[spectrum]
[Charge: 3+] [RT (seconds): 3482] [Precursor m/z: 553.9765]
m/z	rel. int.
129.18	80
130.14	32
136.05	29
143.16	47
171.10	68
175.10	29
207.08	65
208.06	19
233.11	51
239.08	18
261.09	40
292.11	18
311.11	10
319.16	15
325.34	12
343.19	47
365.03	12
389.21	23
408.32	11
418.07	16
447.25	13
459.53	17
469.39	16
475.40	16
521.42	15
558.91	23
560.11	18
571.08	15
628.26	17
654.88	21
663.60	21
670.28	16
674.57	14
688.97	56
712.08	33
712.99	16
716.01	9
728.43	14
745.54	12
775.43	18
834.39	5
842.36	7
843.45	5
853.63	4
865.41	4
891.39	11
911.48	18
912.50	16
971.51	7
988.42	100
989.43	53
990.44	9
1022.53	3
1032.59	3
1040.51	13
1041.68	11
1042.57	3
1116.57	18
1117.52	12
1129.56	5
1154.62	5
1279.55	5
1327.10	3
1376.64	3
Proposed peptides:
  VALPYKPYFYVATK | 99%
Formula: C84H122N16O19 | Calculated mass: 1658.9072 Da | Precursor error: +0.3 ppm | Intensity explained: 43% | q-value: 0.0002 | Precursor neutral mass: 1658.908 Da
Assigned peaks: y1-H2O 129.18; imm(Y) 136.05; a2 143.16; b2 171.10; y3 319.16; y6^2 365.03; y4 418.07; y9^2 558.91; y11^2 688.97; y6 728.43; y12^2 745.54; y7 891.39; y8-NH3 971.51; y8 988.42; y8+i 989.43; y9 1116.57; y9+i 1117.52; y10 1279.55; y11 1376.64

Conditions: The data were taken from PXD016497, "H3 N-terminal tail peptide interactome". The sample material stems from Xenopus laevis. Recorded for this sample: material: egg extract; extract: biotinylated H3.3 N-terminal tail peptide pull-down, streptavidin beads. Protease: trypsin. Precursors were fragmented using HCD; instrument: Orbitrap Fusion. Low-resolution MS/MS; allow 0.5 m/z on fragment masses.